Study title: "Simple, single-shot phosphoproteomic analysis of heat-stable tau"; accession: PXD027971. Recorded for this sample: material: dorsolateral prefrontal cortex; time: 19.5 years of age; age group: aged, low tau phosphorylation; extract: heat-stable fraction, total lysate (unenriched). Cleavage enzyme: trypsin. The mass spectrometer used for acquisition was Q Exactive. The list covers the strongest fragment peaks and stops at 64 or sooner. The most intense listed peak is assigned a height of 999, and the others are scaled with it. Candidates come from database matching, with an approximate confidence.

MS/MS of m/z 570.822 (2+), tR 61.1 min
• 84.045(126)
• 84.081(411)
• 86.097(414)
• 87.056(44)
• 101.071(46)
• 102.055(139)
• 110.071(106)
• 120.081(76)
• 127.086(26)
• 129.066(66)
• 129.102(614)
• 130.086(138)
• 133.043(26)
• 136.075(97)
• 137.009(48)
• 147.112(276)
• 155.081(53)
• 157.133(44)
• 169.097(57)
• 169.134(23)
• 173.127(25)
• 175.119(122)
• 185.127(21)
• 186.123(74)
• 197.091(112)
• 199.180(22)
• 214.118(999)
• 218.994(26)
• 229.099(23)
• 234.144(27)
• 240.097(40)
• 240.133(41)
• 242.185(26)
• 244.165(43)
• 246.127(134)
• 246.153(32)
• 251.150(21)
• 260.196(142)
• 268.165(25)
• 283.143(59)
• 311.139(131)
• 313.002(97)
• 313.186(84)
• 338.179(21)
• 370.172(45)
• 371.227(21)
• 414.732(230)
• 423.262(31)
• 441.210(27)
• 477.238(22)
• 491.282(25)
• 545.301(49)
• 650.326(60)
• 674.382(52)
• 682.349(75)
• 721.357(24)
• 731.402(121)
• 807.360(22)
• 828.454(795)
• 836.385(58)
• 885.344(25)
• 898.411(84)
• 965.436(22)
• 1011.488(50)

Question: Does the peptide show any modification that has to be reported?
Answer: No, there is none to report.

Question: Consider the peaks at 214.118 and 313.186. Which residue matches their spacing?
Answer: Gap: 99.068 | Match: valine (V) | Residue mass: 99.068

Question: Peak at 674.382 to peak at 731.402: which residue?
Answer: The gap is 57.020, which matches glycine (G), residue mass 57.021.

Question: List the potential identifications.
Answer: VNVPGSQAQLK
Conf.: 99%

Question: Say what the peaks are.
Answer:
b2	214.118
y8	828.454
y1-H2O	129.102
L/I immonium	86.097
K-NH3 immonium	84.081
y1	147.112
y8++	414.732
y2	260.196
y1-NH3	130.086
Q-NH3 immonium	84.045
y7	731.402
b2-NH3	197.091
b3	313.186
b7	682.349
a2	186.123
int(PG)	155.081
y6	674.382
Q immonium	101.071
int(PGSQ)	370.172
N immonium	87.056
int(PGSQA)	441.210
y2-H2O	242.185
int(PG-CO)	127.086
y3-NH3	371.227